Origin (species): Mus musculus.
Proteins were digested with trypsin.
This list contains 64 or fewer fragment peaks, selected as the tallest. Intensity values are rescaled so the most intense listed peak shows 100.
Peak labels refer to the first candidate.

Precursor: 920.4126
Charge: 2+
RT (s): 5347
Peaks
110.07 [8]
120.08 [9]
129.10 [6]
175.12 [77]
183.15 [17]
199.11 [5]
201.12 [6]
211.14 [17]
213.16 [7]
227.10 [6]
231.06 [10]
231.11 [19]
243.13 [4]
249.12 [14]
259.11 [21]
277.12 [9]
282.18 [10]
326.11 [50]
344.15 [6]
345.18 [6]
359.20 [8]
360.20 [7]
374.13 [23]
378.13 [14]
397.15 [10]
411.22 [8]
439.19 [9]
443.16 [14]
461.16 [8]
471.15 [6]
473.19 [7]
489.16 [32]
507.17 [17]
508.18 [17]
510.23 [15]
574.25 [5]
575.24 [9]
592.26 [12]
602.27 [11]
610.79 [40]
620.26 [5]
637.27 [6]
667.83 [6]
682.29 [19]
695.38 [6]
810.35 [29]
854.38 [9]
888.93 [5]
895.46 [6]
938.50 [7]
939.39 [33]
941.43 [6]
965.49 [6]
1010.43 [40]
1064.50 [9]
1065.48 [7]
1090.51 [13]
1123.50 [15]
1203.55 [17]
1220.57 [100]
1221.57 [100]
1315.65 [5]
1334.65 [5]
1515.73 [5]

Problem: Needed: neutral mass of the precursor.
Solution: It comes to 1838.811 Da, via (m/z − 1.00728) × 2.

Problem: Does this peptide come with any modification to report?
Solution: Yes. Mods: trioxidation on C14.

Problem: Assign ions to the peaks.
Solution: 175.12 = y(1), 326.11 = y(2), 397.15 = y(3), 682.29 = y(5), 810.35 = y(6), 939.39 = y(7), 1010.43 = y(8), 1123.50 = y(9), 1220.57 = y(10), 610.79 = y(10)++, 277.12 = b(2), 507.17 = b(4), 620.26 = b(5), 508.18 = y(4)-H2O, 1315.65 = y(11)-H2O, 259.11 = b(2)-H2O, 374.13 = b(3)-H2O, 489.16 = b(4)-H2O, 249.12 = a(2), 592.26 = a(5), 183.15 = LP-CO internal, 211.14 = LP internal, 231.06 = DD internal, 282.18 = PLA internal, 344.15 = DDL internal, 378.13 = FDD internal, 411.22 = PLAE internal, 695.38 = PLAEQR internal, 120.08 = imm(F), 1221.57 = y(10) 13C

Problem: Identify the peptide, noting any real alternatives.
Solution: EFDDLPLAEQREAC(triox)R (0.90)

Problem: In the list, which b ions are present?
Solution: b2, b4 and b5.